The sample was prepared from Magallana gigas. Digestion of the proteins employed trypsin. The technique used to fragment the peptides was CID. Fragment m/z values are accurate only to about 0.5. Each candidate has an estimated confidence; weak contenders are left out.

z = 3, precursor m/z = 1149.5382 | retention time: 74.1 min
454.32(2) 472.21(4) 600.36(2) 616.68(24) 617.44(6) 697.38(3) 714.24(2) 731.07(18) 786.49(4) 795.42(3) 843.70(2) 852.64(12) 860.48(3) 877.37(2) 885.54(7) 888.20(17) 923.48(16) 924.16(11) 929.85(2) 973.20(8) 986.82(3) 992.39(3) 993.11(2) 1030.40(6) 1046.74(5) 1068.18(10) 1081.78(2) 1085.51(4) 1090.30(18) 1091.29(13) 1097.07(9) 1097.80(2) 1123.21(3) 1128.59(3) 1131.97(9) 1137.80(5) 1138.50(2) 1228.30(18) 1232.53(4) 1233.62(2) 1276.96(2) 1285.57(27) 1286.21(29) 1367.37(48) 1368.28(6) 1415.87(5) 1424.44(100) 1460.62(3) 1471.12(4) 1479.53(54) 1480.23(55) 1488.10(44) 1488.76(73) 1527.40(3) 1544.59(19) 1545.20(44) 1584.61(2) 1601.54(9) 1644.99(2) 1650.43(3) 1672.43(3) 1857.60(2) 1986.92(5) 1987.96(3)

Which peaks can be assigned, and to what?
885.54,y8
1232.53,y11
1460.62,y13
795.42,y14(2+)
852.64,y15(2+)
888.20,y16(2+)
923.48,y17(2+)
973.20,y18(2+)
1046.74,y19(2+)
1090.30,y20(2+)
1228.30,y22(2+)
1285.57,y23(2+)
1367.37,y24(2+)
1424.44,y25(2+)
1488.10,y26(2+)
1545.20,y27(2+)
1068.18,y28(3+)
1644.99,y29(2+)
1097.07,y29(3+)
472.21,b5
600.36,b6
877.37,b8
992.39,b9
1986.92,b18
454.32,b5-H2O
697.38,b7-NH3
860.48,b8-NH3
1584.61,b14-NH3
731.07,y13(2+) or y6
1479.53,y26-H2O(2+) or y26-NH3(2+)
1601.54,y28(2+) or b14
1233.62,y11+i
1987.96,b18+i

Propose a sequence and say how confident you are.
ASSLIQNYDFESFVAANEPMPSYGPDSPERK 0.99